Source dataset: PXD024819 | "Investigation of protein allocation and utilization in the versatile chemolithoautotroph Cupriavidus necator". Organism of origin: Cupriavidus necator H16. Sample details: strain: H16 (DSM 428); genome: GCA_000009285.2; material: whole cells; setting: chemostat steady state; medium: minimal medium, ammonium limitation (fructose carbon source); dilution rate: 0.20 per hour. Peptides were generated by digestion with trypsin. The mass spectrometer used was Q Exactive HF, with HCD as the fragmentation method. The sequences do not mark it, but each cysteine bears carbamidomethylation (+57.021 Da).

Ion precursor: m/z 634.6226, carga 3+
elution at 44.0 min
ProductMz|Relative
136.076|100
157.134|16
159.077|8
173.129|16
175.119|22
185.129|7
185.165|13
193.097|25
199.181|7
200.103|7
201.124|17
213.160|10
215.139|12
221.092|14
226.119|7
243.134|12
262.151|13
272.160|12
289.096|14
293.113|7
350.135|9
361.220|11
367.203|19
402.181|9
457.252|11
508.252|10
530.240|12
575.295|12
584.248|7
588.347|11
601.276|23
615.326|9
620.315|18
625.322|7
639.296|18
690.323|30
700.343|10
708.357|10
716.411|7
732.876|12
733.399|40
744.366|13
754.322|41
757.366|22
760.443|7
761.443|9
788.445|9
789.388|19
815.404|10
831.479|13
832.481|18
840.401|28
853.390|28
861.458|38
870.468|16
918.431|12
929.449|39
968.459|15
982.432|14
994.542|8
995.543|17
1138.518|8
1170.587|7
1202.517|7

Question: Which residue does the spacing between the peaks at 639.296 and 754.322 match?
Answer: Observed 115.026, residue mass 115.027, matched to aspartate (D).

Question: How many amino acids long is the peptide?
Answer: Residue count: 16.

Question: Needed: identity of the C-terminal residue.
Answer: Arginine, written R.

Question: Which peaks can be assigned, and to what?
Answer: y1 (175.12); y2 (262.15); y3 (361.22); y4 (508.25); y5 (639.30); y6 (754.32); y7 (853.39); y8 (982.43); y10 (1202.52); b2 (289.10); b3 (402.18); b4 (530.24); b5 (601.28); b6 (700.34); b7 (757.37); y5-CH4SO (575.30); y6-CH4SO (690.32); y7-CH4SO (789.39); y8-CH4SO (918.43); y10-CH4SO (1138.52); b5-NH3 (584.25); internal GYE (350.14); immonium Y (136.08)

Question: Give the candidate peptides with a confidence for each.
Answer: CQLQAVGYEVDMM(ox)VSR (95%); CQLQAVGYEVDM(ox)MVSR (5%)